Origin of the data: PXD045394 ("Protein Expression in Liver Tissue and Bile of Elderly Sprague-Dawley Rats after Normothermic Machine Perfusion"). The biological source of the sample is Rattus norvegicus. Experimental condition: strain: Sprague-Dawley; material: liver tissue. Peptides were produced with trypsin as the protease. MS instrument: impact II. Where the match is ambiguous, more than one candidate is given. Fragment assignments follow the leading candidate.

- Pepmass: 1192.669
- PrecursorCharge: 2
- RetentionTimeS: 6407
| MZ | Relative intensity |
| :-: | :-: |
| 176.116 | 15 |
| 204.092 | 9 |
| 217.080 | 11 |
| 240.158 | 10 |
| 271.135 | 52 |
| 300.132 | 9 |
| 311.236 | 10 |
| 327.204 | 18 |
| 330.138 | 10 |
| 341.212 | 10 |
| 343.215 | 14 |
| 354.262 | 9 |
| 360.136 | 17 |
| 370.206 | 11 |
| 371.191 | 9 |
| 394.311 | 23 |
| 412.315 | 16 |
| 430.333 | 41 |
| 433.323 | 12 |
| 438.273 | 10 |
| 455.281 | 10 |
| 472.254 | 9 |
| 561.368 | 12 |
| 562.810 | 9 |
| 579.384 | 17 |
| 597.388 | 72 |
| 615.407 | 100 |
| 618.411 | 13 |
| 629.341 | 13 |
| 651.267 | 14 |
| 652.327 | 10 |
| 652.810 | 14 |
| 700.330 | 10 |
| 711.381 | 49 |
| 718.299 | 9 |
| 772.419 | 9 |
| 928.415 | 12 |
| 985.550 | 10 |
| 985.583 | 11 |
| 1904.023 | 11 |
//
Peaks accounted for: b3 at 271.135; b4 at 370.206; y9 at 985.550
Proposed sequence: GVNVIPFLEFLGLPDSVVDILK [possible]; or SSPAITLENPDIKYPLRLIDK isolated at M+1 [unlikely]
The evidence is split between these peptides.
Measured neutral mass: 2383.323 Da